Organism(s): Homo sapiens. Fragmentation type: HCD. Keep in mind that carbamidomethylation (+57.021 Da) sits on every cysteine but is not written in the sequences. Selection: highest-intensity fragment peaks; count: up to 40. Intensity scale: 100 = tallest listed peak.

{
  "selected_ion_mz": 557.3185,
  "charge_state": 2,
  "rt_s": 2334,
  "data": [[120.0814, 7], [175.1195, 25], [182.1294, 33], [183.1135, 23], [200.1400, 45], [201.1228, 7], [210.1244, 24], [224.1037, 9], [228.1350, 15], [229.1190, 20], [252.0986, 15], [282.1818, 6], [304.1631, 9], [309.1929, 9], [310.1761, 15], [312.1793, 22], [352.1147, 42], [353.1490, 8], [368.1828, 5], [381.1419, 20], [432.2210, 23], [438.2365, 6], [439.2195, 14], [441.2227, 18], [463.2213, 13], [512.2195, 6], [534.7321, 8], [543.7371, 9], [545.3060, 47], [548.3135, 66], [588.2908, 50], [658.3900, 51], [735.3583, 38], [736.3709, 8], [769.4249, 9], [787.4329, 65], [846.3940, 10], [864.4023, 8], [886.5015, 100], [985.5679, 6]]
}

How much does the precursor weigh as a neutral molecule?
The calculation (m/z − 1.00728) × 2 returns 1112.622 Da.

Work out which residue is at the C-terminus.
Arginine, R.

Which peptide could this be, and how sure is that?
{"QVVELLQER": "secure, 99%"}

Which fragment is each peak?
175.1195: y1 | 200.1400: a2 | 201.1228: internal VE-CO | 210.1244: b2-H2O | 228.1350: b2 | 229.1190: internal VE | 304.1631: y2 | 309.1929: b3-H2O | 310.1761: b3-NH3 | 432.2210: y3 | 438.2365: b4-H2O | 439.2195: b4-NH3 | 545.3060: y4 | 548.3135: p-H2O(2+) | 658.3900: y5 | 769.4249: y6-H2O | 787.4329: y6 | 886.5015: y7 | 985.5679: y8

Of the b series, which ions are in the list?
b2.

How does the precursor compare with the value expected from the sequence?
Calc. m/z 557.3168, error +3.1 ppm.